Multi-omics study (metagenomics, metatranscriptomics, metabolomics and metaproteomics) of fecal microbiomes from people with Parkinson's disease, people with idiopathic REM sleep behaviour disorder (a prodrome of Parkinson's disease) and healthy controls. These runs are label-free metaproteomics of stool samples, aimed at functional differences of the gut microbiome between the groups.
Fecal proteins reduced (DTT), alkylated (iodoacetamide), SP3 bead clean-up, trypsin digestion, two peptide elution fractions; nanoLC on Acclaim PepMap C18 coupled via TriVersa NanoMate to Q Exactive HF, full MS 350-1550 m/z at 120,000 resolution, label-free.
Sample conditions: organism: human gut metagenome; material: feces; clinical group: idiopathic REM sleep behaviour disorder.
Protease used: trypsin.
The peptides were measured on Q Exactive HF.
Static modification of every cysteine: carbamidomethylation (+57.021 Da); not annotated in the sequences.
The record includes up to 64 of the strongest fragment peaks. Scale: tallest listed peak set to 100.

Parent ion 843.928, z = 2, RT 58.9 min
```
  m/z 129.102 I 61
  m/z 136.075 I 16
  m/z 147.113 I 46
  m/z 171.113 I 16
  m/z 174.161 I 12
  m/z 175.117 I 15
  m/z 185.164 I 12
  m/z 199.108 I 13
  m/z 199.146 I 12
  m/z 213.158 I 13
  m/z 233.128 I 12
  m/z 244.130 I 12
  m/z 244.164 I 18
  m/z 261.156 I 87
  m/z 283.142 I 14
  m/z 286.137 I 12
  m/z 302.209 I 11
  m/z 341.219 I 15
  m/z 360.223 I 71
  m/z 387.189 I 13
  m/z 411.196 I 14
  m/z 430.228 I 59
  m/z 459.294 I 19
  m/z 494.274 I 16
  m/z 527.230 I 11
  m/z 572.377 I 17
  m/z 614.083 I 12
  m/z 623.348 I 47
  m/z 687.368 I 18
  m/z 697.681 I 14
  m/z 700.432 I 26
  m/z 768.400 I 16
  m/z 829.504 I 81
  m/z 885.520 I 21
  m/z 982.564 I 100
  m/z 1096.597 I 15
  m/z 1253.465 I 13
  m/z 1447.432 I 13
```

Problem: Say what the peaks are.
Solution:
129.102  y1-H2O
147.113  y1
185.164  int(LV-CO)
199.146  int(VV)
213.158  int(LV)
244.130  y2-NH3
261.156  y2
283.142  int(PGQ)
286.137  b3
341.219  int(GALV)
360.223  y3
387.189  b4
411.196  int(PGQGA)
459.294  y4
572.377  y5
700.432  y7
885.520  y9
982.564  y10
1096.597  y11

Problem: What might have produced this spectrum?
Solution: GDITGM(+15.99)NPGQGALVVNK, 98%

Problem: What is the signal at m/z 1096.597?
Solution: Ion y11 is the peak at m/z 1096.597: the last 11 residues (NPGQGALVVNK), charge 1+.

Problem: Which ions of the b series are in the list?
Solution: b3 and b4.